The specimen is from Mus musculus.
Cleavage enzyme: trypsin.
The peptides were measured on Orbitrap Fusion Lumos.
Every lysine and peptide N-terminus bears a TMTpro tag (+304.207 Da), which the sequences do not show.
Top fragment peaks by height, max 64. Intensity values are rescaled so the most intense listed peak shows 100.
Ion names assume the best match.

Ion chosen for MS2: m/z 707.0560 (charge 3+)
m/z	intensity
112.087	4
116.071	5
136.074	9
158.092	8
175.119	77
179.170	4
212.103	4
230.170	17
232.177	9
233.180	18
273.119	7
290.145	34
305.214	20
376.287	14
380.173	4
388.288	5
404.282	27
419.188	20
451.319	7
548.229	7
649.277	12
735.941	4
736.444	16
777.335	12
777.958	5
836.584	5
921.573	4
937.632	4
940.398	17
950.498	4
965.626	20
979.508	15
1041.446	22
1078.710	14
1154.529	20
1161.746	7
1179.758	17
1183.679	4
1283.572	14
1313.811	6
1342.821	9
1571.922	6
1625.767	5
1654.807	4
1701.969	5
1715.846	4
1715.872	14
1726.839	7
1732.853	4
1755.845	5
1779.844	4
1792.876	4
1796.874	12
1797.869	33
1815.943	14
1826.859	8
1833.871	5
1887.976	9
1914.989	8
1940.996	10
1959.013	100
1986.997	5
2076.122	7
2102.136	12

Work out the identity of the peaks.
[(175.119, "y1+ +R"), (290.145, "y2+ +D"), (419.188, "y3+ +E"), (548.229, "y4+ +E"), (649.277, "y5+ +T"), (777.335, "y6+ +Q"), (940.398, "y7+ +Y"), (1041.446, "y8+ +T"), (1154.529, "y9+ +L"), (1283.572, "y10+ +E"), (1715.872, "y11+ +K"), (404.282, "b1+ +V"), (836.584, "b2+ +K"), (965.626, "b3+ +E"), (1078.710, "b4+ +L"), (1179.758, "b5+ +T"), (1342.821, "b6+ +Y"), (735.941, "b7++ +Q"), (1571.922, "b8+ +T"), (158.092, "y1-NH3+"), (273.119, "y2-NH3+"), (1161.746, "b5-H2O+"), (777.958, "b8-NH3++"), (376.287, "a1+"), (937.632, "a3+"), (112.087, "R-NH3 immonium"), (136.074, "Y immonium"), (305.214, "intact tag")]

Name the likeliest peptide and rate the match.
VKELTYQTEEDR
Estimated probability: 99%
Other possibilities: nothing close